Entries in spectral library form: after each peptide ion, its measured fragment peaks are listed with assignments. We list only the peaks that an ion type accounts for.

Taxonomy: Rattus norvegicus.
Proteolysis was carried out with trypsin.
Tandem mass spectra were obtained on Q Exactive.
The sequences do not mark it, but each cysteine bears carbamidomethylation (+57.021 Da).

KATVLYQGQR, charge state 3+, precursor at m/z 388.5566
m/z = 84.045 ab = 160 label = immonium Q-NH3
m/z = 84.081 ab = 323 label = immonium K-NH3
m/z = 86.098 ab = 261 label = immonium L/I
m/z = 101.072 ab = 55 label = immonium Q
m/z = 136.075 ab = 1000 label = immonium Y
m/z = 158.092 ab = 43 label = y1-NH3
m/z = 175.118 ab = 194 label = y1
m/z = 200.138 ab = 35 label = b2
m/z = 343.172 ab = 31 label = y3-NH3
m/z = 360.201 ab = 303 label = y3
m/z = 400.255 ab = 107 label = b4
m/z = 471.229 ab = 176 label = y4-NH3
m/z = 488.256 ab = 246 label = y4
m/z = 495.327 ab = 44 label = b5-H2O
m/z = 513.334 ab = 107 label = b5
m/z = 651.317 ab = 37 label = y5
Estimated probability: 99%